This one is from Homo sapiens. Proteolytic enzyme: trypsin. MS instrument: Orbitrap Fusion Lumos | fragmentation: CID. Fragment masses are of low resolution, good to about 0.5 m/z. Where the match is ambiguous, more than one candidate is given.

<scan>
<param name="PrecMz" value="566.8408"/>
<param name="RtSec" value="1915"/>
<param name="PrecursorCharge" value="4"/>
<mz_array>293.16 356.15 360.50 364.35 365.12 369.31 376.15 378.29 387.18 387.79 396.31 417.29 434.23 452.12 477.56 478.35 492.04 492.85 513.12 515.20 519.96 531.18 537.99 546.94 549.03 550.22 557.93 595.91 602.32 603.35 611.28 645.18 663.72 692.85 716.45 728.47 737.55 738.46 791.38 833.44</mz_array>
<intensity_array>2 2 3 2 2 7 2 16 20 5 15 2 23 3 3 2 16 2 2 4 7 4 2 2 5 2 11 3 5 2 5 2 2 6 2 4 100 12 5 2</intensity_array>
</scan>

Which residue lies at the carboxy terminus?
Lysine (K)

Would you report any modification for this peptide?
Yes, namely a TMT 6/10/11-plex tag on K6, a TMT 6/10/11-plex tag on K10 and a TMT 6/10/11-plex tag on K16.

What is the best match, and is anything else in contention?
  TSSGTK(+229.16)PSVK(+229.16)PTSATK(+229.16)	firm

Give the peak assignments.
737.55 [y10(2+)], 434.23 [b5], 492.04 [y10(3+)], 396.31 [b6(2+)], 791.38 [b6], 477.56 [y2]